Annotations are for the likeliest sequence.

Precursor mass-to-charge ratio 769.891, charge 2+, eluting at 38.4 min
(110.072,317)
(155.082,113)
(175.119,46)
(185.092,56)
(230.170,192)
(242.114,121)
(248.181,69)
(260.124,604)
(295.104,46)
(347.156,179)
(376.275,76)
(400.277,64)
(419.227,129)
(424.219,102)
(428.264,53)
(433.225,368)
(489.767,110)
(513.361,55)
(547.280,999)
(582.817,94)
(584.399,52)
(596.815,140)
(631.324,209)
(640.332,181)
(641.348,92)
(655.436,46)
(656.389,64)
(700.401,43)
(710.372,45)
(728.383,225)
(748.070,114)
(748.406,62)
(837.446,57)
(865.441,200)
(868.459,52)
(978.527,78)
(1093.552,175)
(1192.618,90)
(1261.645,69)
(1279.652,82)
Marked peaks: y_3+ = 260.124, y_4+ = 347.156, b_3+ = 641.348, b_4+ = 728.383, b_5+ = 865.441, b_6+ = 978.527, b_6++ = 489.767, b_7+ = 1093.552, b_7++ = 547.280, b_8+ = 1192.618, b_8++ = 596.815, b_9+ = 1279.652, b_9++ = 640.332, y_3-H2O+ = 242.114, b_4-H2O+ = 710.372, b_9-H2O+ = 1261.645, b_9-H2O++ = 631.324, a_5+ = 837.446, internal PG = 155.082, internal SP = 185.092, imm H = 110.072, cleaved tag = 230.170
ID: [TMT6plex]-TYFSHIDVSPGS [very strong]
Calculated mass: 1537.7616 Da
Matched intensity: 74%
Backbone bonds with an ion: 7 of 11
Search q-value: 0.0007
Precursor neutral mass: 1537.767 Da
Residues the ladder does not order: T1-F3, P10-S12

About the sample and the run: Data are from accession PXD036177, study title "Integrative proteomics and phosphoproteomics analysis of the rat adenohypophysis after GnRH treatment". This sample is of Rattus norvegicus origin. Conditions of this sample: material: adenohypophysis; multiplexed conditions: negative control and GnRH (gonadorelin) treated. Protease: trypsin. Spectra were recorded on Q Exactive HF using HCD fragmentation.